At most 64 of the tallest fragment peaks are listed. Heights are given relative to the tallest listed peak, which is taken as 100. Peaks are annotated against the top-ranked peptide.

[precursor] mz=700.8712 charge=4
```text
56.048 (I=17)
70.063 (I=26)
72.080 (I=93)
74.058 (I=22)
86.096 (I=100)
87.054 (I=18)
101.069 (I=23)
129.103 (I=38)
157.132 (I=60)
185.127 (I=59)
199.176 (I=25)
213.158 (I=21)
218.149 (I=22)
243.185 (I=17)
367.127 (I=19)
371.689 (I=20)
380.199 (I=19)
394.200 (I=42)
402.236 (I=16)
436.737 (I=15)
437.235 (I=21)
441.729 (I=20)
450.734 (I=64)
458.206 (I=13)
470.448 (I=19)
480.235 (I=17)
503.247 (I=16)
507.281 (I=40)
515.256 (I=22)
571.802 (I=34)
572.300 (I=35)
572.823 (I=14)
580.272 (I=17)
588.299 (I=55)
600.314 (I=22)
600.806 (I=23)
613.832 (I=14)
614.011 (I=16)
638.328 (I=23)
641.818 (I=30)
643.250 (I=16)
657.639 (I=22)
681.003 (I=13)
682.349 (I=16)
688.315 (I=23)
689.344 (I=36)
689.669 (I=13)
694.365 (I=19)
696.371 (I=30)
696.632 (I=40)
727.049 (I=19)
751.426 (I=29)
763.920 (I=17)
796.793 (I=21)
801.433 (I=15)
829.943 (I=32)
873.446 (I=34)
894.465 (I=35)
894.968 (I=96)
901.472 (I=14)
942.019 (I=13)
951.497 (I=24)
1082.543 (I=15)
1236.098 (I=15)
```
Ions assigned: [(72.080, "V immonium"), (86.096, "L/I immonium"), (87.054, "N immonium"), (129.103, "y1-H2O"), (157.132, "a2"), (185.127, "b2"), (213.158, "internal VL"), (218.149, "y2"), (394.200, "b7++"), (441.729, "b8-H2O++"), (450.734, "b8++"), (458.206, "internal PNM[Oxidation]V"), (507.281, "b9++"), (571.802, "b10++"), (572.300, "b10++ M+1"), (588.299, "y6"), (600.314, "b11++"), (688.315, "b6"), (689.344, "y7"), (694.365, "y13++"), (696.371, "parent-H2O++++"), (763.920, "b14++"), (801.433, "y15++"), (829.943, "y16++"), (894.465, "y17++"), (1082.543, "y11-CH4SO")]
Rank 1: ALNDHHVLLEGTLLKPNM[Oxidation]VTPGSEAK, 0.90
Mods: oxidation on M18
Elemental formula: C122H202N34O39S
Theoretical neutral mass: 2799.4589 Da
Bonds covered: 12 of 25
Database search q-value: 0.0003
Order not shown by the fragments: A1-L2, N3-H6, T12-L13, K15-V19, P21-E24, A25-K26

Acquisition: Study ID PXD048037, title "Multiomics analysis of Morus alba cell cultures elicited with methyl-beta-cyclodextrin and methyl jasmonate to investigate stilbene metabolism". The sample derives from Morus alba. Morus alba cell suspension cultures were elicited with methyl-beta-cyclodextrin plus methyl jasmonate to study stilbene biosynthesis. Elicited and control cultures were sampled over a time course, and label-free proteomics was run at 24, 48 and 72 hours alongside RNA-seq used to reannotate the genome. Lyophilized cells washed, phenol protein extraction, methanol/ammonium acetate precipitation, trypsin digestion, C18 cleanup; Agilent 1290 UHPLC with AdvanceBio Peptide mapping column, 3-40% ACN gradient, 6550 iFunnel Q-TOF, Auto MS/MS top 20, label-free. Cleaved with trypsin. Run on 6550 iFunnel Q-TOF LC/MS, fragmented with CID.